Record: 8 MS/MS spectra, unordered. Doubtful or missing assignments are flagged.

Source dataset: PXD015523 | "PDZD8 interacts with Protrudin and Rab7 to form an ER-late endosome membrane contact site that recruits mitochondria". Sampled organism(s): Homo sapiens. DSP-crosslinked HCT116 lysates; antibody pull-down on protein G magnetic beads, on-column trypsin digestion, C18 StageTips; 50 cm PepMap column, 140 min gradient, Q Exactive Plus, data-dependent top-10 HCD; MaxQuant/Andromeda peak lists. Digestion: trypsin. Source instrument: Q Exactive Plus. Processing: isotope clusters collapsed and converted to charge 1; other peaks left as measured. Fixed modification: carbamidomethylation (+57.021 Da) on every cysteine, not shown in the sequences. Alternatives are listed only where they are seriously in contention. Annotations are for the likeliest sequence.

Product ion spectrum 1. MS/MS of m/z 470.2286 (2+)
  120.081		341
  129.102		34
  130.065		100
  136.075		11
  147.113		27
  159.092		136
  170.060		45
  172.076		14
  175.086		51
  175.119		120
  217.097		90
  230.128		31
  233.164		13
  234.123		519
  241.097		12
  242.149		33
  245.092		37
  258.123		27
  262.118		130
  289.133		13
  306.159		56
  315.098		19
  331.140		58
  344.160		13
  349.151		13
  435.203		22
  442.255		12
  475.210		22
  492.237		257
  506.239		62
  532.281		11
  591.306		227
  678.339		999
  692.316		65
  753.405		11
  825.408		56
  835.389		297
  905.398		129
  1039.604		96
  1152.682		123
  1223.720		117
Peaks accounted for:
  175.119 y1+
  306.159 y2+
  492.237 y3+
  591.306 y4+
  678.339 y5+
  825.408 y6+
  262.118 b2+
  349.151 b3+
  289.133 y2-NH3+
  475.210 y3-NH3+
  245.092 b2-NH3+
  331.140 b3-H2O+
  234.123 a2+
  120.081 F immonium
  159.092 W immonium
Sequences that fit:
1. NFSVWMR, probability 0.99
Modifications: none; Precursor error: -0.6 ppm; Precursor neutral mass: 938.443 Da

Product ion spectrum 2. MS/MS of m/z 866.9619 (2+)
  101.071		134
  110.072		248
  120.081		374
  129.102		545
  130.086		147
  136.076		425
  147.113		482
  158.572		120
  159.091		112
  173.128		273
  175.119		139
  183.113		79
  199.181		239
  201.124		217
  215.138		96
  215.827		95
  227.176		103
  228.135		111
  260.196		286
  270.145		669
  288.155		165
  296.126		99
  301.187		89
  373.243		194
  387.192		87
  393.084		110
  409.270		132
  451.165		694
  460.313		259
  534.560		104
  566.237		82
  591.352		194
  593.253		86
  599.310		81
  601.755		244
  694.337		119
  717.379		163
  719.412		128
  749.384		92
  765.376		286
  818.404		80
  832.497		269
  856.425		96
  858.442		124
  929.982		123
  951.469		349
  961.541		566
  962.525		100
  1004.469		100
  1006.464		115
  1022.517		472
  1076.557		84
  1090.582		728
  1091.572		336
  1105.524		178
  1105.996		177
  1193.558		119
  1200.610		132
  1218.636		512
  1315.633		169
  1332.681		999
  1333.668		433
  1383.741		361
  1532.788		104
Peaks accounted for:
  147.113 y1+
  260.196 y2+
  460.313 y4+
  591.352 y5+
  719.412 y6+
  832.497 y7+
  961.541 y8+
  1090.582 y9+
  1218.636 y10+
  1332.681 y11+
  1532.788 y13+
  201.124 b2+
  288.155 b3+
  129.102 y1-H2O+
  130.086 y1-NH3+
  183.113 b2-H2O+
  270.145 b3-H2O+
  173.128 a2+
  858.442 prec-NH3++
  199.181 internal LL-CO
  227.176 internal LL
  228.135 internal LN
  101.071 Q immonium
Sequences that fit:
1. LSSLNQEELQMSLLK, probability 0.99
Modifications: none; Precursor error: +0.9 ppm; Precursor neutral mass: 1731.909 Da

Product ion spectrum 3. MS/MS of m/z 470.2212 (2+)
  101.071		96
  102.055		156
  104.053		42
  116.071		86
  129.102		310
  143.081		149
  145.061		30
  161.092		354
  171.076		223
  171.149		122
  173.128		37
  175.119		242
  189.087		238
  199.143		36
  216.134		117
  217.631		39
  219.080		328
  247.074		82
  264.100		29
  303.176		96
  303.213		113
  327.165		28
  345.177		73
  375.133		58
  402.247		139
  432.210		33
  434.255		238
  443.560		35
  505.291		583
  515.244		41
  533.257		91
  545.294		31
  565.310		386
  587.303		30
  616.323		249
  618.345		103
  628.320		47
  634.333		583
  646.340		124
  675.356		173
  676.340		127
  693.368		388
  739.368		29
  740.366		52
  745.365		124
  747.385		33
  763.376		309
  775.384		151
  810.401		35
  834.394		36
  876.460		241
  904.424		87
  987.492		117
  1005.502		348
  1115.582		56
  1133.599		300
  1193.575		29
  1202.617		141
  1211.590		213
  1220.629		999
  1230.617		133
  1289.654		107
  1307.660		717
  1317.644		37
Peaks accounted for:
  175.119 y1+
  303.176 y2+
  402.247 y3+
  565.310 y4+
  693.368 y5+
  247.074 b2+
  375.133 b3+
  676.340 y5-NH3+
  219.080 a2+
  101.071 Q immonium
  104.053 M immonium
Sequences that fit:
1. DMQYVQR, probability 0.99
Modifications: none; Precursor error: -0.2 ppm; Precursor neutral mass: 938.428 Da

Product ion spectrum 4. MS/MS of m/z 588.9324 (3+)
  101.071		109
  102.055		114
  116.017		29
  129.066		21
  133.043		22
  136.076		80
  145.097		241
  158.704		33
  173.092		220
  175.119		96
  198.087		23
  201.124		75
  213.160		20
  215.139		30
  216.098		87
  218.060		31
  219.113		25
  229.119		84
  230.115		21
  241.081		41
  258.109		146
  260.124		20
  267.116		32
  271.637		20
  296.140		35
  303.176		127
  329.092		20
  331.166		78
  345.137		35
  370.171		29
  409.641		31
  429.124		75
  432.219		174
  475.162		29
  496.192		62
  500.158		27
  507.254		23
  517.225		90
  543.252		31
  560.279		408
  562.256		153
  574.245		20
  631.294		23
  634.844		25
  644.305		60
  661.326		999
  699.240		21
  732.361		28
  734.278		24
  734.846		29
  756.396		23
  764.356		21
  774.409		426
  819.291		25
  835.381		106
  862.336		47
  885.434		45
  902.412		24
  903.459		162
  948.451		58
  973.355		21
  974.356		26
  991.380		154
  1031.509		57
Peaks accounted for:
  175.119 y1+
  303.176 y2+
  432.219 y3+
  560.279 y4+
  661.326 y5+
  331.166 y5++
  774.409 y6+
  903.459 y7+
  1031.509 y8+
  173.092 b2+
  260.124 b3+
  517.225 b5+
  574.245 b6+
  734.278 b7+
  862.336 b8+
  991.380 b9+
  543.252 y4-NH3+
  271.637 y4-H2O++
  644.305 y5-NH3+
  756.396 y6-H2O+
  885.434 y7-H2O+
  507.254 y8-H2O++
  370.171 b4-H2O+
  974.356 b9-NH3+
  145.097 a2+
  198.087 internal SQ-H2O
  215.139 internal LT
  216.098 internal SQ
  218.060 internal GC
  230.115 internal TQ
  258.109 internal QE
  345.137 internal SQE
  475.162 internal QEGC
  101.071 Q immonium
  102.055 E immonium
  133.043 C(cam) immonium
Sequences that fit:
1. TASQEGCQELTQEQR, probability 0.99
Modifications: only the fixed ones; Precursor error: +0.5 ppm; Precursor neutral mass: 1763.775 Da

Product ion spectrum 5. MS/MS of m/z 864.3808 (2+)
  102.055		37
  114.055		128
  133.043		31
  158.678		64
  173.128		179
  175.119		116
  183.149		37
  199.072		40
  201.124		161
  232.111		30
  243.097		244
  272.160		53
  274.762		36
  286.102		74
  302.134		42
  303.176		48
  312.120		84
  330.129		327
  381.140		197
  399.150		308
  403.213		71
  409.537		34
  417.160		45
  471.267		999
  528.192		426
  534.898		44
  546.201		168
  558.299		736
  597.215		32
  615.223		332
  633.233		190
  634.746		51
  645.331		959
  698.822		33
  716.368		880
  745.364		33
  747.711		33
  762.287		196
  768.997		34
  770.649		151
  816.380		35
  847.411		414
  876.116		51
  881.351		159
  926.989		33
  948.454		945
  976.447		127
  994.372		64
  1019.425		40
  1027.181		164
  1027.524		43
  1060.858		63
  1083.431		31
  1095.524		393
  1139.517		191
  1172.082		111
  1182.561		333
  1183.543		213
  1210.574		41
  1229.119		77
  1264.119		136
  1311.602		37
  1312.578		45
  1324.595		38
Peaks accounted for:
  175.119 y1+
  303.176 y2+
  471.267 y4+
  558.299 y5+
  645.331 y6+
  716.368 y7+
  847.411 y8+
  948.454 y9+
  1095.524 y10+
  1182.561 y11+
  1311.602 y12+
  114.055 b1+
  243.097 b2+
  330.129 b3+
  417.160 b4+
  546.201 b5+
  633.233 b6+
  881.351 b8+
  1083.431 b10+
  312.120 b3-H2O+
  399.150 b4-H2O+
  528.192 b5-H2O+
  615.223 b6-H2O+
  762.287 b7-H2O+
  994.372 b9-H2O+
  302.134 a3+
  102.055 E immonium
Sequences that fit:
1. [+42.0106]-AESSESFTMASSPAQR, probability 0.99
Modifications: acetylation on the N-terminus; Precursor error: +0.1 ppm; Precursor neutral mass: 1726.747 Da

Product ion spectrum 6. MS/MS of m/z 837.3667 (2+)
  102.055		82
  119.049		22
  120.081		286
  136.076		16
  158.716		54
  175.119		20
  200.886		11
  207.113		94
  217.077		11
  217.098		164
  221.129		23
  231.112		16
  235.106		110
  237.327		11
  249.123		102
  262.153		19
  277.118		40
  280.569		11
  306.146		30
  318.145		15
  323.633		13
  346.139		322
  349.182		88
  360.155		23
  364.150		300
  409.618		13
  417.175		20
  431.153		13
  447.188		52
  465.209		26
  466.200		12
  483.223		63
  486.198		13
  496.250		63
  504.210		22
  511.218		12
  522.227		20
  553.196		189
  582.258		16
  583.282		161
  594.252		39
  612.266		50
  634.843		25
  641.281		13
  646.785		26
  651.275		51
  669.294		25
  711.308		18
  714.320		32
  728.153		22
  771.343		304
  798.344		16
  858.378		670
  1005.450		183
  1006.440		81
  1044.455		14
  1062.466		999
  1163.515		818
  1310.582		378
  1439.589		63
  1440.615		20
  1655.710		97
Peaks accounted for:
  175.119 y1+
  262.153 y2+
  349.182 y3+
  496.250 y4+
  583.282 y5+
  714.320 y6+
  771.343 y7+
  858.378 y8+
  1005.450 y9+
  1062.466 y10+
  1163.515 y11+
  582.258 y11++
  1310.582 y12+
  235.106 b2+
  364.150 b3+
  511.218 b4+
  612.266 b5+
  669.294 b6+
  1044.455 y10-H2O+
  646.785 y12-H2O++
  711.308 y13-H2O++
  217.098 b2-H2O+
  346.139 b3-H2O+
  594.252 b5-H2O+
  651.275 b6-H2O+
  798.344 b7-H2O+
  207.113 a2+
  483.223 a4+
  221.129 internal FT-CO
  231.112 internal FT-H2O
  249.123 internal FT
  277.118 internal EF
  306.146 internal FTG
  102.055 E immonium
  120.081 F immonium
Sequences that fit:
1. FSEFTGFSGMSFSSR, probability 0.99
Modifications: none; Precursor error: -0.2 ppm; Precursor neutral mass: 1672.719 Da

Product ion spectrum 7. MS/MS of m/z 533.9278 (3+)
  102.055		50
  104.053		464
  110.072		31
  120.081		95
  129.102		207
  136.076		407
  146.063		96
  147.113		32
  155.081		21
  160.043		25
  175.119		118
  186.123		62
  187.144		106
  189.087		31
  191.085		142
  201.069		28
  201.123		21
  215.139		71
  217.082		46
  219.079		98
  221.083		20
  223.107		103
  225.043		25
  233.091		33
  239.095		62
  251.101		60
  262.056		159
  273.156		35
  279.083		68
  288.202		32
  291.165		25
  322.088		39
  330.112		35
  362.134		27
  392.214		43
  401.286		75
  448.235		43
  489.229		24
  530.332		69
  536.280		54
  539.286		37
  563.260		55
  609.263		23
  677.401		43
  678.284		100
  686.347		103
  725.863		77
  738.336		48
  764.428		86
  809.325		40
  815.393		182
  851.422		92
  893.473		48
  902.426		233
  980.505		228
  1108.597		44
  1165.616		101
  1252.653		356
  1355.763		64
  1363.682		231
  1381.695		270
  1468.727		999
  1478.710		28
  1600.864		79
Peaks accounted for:
  175.119 y1+
  288.202 y2+
  401.286 y3+
  530.332 y4+
  677.401 y5+
  764.428 y6+
  893.473 y7+
  980.505 y8+
  1108.597 y9+
  1165.616 y10+
  1252.653 y11+
  1381.695 y12+
  1468.727 y13+
  219.079 b2+
  1363.682 y12-H2O+
  725.863 y13-H2O++
  201.069 b2-H2O+
  330.112 b3-H2O+
  191.085 a2+
  186.123 internal GK
  189.087 internal SE-CO
  217.082 internal SE
  273.156 internal SGK
  102.055 E immonium
  104.053 M immonium
  120.081 F immonium
Sequences that fit:
1. MSESGKSESFELLR, probability 0.99
Modifications: none; Precursor error: +0.3 ppm; Precursor neutral mass: 1598.762 Da

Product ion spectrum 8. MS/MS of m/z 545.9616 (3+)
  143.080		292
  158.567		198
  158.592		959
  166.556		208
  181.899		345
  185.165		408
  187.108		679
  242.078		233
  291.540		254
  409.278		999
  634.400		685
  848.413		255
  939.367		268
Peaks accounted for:
  187.108 y3++
  143.080 b2+
Sequences that fit:
1. AAKEAKEAPAQPAPEK, probability 0.60
Precursor neutral mass: 1634.863 Da